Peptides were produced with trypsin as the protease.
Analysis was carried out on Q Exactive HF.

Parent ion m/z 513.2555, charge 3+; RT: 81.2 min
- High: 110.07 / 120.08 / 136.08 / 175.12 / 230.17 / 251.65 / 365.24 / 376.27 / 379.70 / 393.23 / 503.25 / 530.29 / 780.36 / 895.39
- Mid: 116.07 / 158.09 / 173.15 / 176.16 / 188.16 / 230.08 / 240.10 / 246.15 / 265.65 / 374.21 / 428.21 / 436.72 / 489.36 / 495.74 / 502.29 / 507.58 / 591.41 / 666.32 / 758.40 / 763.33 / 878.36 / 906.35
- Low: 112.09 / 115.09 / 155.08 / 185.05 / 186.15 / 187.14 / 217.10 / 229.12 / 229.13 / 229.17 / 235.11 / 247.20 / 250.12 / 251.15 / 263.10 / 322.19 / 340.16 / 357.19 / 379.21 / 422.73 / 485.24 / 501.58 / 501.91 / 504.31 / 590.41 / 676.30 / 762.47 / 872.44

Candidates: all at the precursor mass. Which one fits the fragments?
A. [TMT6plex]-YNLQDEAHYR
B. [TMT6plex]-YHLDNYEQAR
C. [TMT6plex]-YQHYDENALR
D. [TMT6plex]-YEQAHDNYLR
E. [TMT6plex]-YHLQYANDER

B - [TMT6plex]-YHLDNYEQAR.

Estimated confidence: very strong, 99%
Fragment matches: imm H at 110.07 | imm R-17 at 112.09 | imm Y at 136.08 | y(1)-17 at 158.09 | y(1) at 175.12 | internal LD at 229.12 | y(2)-17 at 229.13 | internal DN at 230.08 | intact tag at 230.17 | y(2) at 246.15 | internal HL at 251.15 | b(2)^2 at 265.65 | b(3)^2 at 322.19 | y(3)-17 at 357.19 | a(1) at 365.24 | y(3) at 374.21 | b(4)^2 at 379.70 | b(1) at 393.23 | b(5)-17^2 at 428.21 | b(5)^2 at 436.72 | y(4)-18 at 485.24 | a(2) at 502.29 | y(4) at 503.25 | p-17^3 at 507.58 | b(2) at 530.29 | y(5) at 666.32 | b(4) at 758.40 | y(6)-17 at 763.33 | y(6) at 780.36 | b(5) at 872.44 | y(7)-17 at 878.36 | y(7) at 895.39